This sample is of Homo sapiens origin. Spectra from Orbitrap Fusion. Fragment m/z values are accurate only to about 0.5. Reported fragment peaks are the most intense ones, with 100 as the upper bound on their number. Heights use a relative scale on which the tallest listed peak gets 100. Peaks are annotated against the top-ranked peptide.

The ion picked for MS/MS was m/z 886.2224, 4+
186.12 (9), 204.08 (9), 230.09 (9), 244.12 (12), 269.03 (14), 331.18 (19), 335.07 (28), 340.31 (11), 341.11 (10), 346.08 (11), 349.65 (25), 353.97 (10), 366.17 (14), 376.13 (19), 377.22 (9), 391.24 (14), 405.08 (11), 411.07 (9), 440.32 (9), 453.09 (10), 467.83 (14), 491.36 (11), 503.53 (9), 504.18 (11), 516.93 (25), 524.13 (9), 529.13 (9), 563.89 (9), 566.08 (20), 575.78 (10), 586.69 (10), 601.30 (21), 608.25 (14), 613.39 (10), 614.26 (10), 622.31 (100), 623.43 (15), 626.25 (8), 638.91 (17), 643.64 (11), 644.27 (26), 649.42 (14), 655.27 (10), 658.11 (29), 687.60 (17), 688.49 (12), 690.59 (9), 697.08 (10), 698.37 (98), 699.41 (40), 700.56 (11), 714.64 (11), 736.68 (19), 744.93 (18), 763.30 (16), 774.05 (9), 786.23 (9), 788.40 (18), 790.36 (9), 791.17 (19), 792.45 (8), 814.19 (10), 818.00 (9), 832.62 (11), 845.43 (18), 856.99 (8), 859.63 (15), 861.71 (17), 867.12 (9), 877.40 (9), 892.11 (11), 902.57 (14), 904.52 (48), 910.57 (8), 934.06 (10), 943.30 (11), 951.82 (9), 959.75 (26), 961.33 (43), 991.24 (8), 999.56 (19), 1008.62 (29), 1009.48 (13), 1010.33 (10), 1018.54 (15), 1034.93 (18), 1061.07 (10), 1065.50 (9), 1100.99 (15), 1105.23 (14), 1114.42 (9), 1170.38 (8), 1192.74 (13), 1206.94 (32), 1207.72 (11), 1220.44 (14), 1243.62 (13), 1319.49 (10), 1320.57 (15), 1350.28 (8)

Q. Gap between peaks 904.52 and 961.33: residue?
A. The gap comes to 56.81. The residue that fits is glycine (G), residue mass 57.02.

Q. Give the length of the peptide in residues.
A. The peptide is 30 residues long.

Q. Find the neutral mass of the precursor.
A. (m/z − 1.00728) × 4 = 3540.860 Da.

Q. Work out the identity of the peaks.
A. {"376.13": "y1 +K[TMT6plex]", "504.18": "y3 +GA", "601.30": "y4 +P", "698.37": "y5 +P", "1008.62": "y17 2+", "331.18": "b1 +[TMT6plex]-T", "644.27": "b4 +PES", "904.52": "b6 +FL", "961.33": "b7 +G", "1243.62": "b10 +PNA", "622.31": "b10 2+", "1206.94": "b21 2+", "626.25": "b4-H2O", "699.41": "y5 M+1"}

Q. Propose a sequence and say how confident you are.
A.
1. [TMT6plex]-TPESFLGPNAALVDLDSLVSRPGPT[Phospho]PPGAK[TMT6plex] (95%)

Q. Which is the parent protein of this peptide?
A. Epsin-1 (EPN1, Q9Y6I3), residues 470 to 499.

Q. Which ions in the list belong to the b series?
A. b1, b4, b6, b7, b10 and b21.

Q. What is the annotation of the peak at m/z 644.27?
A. Identity of m/z 644.27: b4 - the first 4 residues (TPES), charge 1+.

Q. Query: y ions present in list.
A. y1, y3, y4, y5 and y17.